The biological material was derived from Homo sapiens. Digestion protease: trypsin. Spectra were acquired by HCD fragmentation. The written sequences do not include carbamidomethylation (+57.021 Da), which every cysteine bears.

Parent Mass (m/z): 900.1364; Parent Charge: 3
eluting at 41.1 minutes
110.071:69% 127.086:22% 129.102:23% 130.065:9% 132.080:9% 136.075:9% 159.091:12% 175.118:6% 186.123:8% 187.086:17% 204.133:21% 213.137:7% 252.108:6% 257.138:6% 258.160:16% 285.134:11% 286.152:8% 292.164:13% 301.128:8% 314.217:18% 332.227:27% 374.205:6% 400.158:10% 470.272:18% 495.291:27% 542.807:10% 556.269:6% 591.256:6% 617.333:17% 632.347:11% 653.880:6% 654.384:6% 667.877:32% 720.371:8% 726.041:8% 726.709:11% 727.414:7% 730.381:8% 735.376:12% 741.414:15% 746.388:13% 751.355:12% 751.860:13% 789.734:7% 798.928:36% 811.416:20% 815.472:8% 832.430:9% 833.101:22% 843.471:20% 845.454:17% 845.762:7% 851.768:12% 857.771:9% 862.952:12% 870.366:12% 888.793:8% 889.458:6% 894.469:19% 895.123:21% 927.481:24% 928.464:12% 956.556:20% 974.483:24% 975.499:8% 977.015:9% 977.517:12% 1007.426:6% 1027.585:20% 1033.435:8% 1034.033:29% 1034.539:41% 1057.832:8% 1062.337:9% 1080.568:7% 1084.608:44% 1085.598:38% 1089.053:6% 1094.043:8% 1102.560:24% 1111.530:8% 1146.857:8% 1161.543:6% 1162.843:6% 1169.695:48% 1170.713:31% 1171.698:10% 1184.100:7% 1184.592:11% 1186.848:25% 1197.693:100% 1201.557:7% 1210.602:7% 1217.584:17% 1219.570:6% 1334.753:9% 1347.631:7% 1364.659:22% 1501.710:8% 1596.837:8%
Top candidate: LAERPYIIAGLHFDQEVNHYKGK
Chance of being right: 99%
Modifications: none
Elemental formula: C124H188N34O34
Theoretical neutral mass: 2697.4027 Da
Mass error: -5.7 ppm
Explained intensity: 65%
Species: Homo sapiens
Fragment ions:
* 204.133 = y2+
* 332.227 = y3+
* 495.291 = y4+
* 632.347 = y5+
* 746.388 = y6+
* 845.454 = y7+
* 1102.560 = y9+
* 1217.584 = y10+
* 1364.659 = y11+
* 1501.710 = y12+
* 751.355 = y12++
* 928.464 = y16++
* 470.272 = b4+
* 730.381 = b6+
* 843.471 = b7+
* 956.556 = b8+
* 1027.585 = b9+
* 1084.608 = b10+
* 542.807 = b10++
* 1197.693 = b11+
* 1334.753 = b12+
* 667.877 = b12++
* 741.414 = b13++
* 1596.837 = b14+
* 798.928 = b14++
* 862.952 = b15++
* 927.481 = b16++
* 977.015 = b17++
* 1034.033 = b18++
* 1184.100 = b20++
* 129.102 = y1-H2O+
* 186.123 = y2-H2O+
* 314.217 = y3-H2O+
* 1347.631 = y11-NH3+
* 1184.592 = y20-NH3++
* 1094.043 = b19-NH3++
* 815.472 = a7+
* 1169.695 = a11+
* 894.469 = prec-NH3+++
* 252.108 = int. NH
* 257.138 = int. HF-CO
* 285.134 = int. HF
* 286.152 = int. ER
* 292.164 = int. YK
* 301.128 = int. HY
* 374.205 = int. PYI
* 400.158 = int. HFD
* 110.071 = Imm-H
* 136.075 = Imm-Y
* 751.860 = y12++ isotope
* 977.517 = b17++ isotope
* 1034.539 = b18++ isotope